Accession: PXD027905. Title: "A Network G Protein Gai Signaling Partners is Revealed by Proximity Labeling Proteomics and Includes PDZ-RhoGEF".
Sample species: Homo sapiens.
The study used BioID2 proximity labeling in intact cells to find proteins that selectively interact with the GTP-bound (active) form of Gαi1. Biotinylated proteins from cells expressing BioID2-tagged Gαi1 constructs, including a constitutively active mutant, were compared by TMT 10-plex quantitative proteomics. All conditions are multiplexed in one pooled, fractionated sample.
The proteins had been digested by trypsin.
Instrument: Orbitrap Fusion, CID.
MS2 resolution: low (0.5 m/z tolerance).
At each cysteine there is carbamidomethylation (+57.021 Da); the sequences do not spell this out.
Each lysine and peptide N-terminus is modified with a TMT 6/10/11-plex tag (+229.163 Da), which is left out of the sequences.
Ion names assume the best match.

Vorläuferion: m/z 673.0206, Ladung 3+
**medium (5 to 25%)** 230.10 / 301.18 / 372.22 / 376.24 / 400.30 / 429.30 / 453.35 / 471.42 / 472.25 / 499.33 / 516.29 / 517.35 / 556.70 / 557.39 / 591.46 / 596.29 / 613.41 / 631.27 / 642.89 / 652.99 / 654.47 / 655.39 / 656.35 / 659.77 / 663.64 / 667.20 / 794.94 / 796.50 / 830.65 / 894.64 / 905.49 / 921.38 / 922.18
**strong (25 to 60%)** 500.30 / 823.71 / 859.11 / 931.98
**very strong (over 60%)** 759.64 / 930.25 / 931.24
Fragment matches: {"y3 +SQK": 591.46, "y6 +PGC": 905.49, "y6(2+)": 453.35, "y12(2+)": 759.64, "y13(2+) +A": 794.94, "y14(2+) +G": 823.71, "y15(2+) +A": 859.11, "b1 +A": 301.18, "b2 +A": 372.22, "b3 +G": 429.30, "b4 +A": 500.30, "b6 +PG": 654.47, "b8 +AA": 796.50, "b10(2+) +CR": 556.70, "b11-18(2+)": 596.29, "y1 or y4(2+)": 376.24, "precursor-18(3+)": 667.20}
Best match: AAGAPGAACRPGCSQK
ID confidence: 0.99
Elemental formula: C77[13C]8H143N25[15N]2O25S2 | Mass error: +0.0 ppm | Explained intensity: 40% | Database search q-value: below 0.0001 | Protein match: Protein phosphatase 1 regulatory subunit 3D (PPP1R3D, O95685) | Position in protein: 85-100 | Protein's organism: Homo sapiens | Measured neutral mass: 2016.040 Da